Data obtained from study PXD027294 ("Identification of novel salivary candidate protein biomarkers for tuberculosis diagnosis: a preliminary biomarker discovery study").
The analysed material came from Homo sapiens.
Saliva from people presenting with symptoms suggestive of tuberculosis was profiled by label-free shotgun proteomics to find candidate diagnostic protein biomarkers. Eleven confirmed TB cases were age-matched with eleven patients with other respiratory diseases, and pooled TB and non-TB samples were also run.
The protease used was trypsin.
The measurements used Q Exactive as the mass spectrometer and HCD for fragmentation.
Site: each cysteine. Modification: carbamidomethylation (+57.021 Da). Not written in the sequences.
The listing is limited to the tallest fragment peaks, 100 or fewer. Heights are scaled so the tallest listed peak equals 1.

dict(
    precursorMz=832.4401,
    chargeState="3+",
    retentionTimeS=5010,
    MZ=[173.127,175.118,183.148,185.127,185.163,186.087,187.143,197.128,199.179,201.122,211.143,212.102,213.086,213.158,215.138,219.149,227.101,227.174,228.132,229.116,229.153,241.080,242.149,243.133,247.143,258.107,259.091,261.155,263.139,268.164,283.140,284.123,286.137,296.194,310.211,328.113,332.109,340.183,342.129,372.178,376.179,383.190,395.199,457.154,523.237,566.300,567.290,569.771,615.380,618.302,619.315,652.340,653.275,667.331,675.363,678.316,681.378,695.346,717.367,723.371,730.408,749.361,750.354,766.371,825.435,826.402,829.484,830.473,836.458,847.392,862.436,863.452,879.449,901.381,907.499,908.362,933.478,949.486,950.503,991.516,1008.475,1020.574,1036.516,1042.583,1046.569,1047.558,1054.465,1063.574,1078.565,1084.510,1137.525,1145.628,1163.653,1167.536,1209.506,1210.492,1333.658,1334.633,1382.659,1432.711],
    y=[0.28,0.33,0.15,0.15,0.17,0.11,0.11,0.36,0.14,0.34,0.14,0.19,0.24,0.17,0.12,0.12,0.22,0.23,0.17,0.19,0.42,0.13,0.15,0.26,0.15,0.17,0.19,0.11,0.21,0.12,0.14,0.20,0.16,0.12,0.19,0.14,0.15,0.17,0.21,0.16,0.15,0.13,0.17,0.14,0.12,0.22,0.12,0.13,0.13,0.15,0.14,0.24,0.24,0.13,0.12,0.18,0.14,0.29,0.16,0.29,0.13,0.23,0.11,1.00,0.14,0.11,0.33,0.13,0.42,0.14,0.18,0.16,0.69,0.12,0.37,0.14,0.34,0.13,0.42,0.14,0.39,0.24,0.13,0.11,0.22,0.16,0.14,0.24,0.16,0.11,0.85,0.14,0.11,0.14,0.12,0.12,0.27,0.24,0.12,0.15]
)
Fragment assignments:
175.118: y1
395.199: y3
566.300: y4
695.346: y5
950.503: y8
1063.574: y9
213.086: b2
328.113: b3
457.154: b4
653.275: b6
879.449: b8
1008.475: b9
1137.525: b10
1333.658: b12
1432.711: b13
678.316: y5-NH3
749.361: y6-NH3
862.436: y7-NH3
933.478: y8-NH3
1046.569: y9-NH3
1145.628: y10-NH3
296.194: internal-PVV
310.211: internal-PVL
342.129: internal-PDE
372.178: internal-LEE
681.378: internal-PVLLEE
Interpretation: DPDEPVLLEEPVVLALAEK[+43.0058]YGR (confidence 0.90)
Modified residues: carbamylation on K19; Chemical formula: C112H179N27O37; Precursor mass error: +1.2 ppm; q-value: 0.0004; Protein: Aldo-keto reductase family 1 member A1 (AKR1A1, P14550); Taxon: Homo sapiens; Measured neutral mass: 2494.298 Da; Order not fixed by the main ion series: D1-P2, P5-V6, P11-V12, A15-A17, Y20-G21